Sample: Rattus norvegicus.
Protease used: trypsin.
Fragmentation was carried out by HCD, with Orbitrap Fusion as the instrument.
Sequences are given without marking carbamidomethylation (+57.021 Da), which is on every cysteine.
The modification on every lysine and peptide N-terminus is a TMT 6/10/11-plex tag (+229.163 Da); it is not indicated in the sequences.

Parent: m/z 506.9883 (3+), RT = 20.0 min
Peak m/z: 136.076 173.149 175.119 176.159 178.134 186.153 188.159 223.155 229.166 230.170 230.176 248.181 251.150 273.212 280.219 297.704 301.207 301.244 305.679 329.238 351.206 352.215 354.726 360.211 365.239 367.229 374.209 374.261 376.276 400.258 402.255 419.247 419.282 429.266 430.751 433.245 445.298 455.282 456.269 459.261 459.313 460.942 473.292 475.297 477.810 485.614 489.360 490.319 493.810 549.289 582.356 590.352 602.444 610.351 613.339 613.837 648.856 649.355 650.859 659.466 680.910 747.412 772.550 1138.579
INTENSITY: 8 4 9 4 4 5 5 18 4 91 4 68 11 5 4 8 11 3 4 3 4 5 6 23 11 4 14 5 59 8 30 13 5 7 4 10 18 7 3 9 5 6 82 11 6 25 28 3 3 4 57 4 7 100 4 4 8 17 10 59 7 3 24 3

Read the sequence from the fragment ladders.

The precursor's neutral mass is 1517.943 Da, given m/z 506.9883 and charge 3+.

y series, read from the C-terminus, starting from water plus a proton (19.018):
y1 376.276: +357.258 = K(+229.16)
y2 489.360: +113.084 = L/I
y3 602.444: +113.084 = L/I
y4 659.466: +57.022 = G
y5 772.550: +113.084 = L/I
Remaining mass between the last y ion and MH+: 746.40 = an unread stretch

From the N-terminus, the b series, with one proton (1.007) as its origin:
b1 301.207: +300.200 = A with the terminal +229.16
b2 402.255: +101.048 = T
b3 473.292: +71.037 = A
b4 610.351: +137.059 = H
b5 747.412: +137.061 = H

The matched sequence, ATAHHLGLLK, has a theoretical mass of 1517.945 Da. Caveat: nothing in these steps tells L from I.

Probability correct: 0.99
Labelled peaks: [(223.155, "internal HL-CO"), (230.170, "tag ion"), (251.150, "internal HL"), (273.212, "a1"), (301.207, "b1"), (305.679, "b4^2"), (374.209, "b5^2"), (374.261, "a2"), (376.276, "y1"), (402.255, "b2"), (430.751, "b6^2"), (445.298, "a3"), (455.282, "b3-H2O"), (459.261, "b7^2"), (473.292, "b3"), (489.360, "y2"), (582.356, "a4"), (602.444, "y3"), (610.351, "b4"), (659.466, "y4"), (747.412, "b5"), (772.550, "y5")]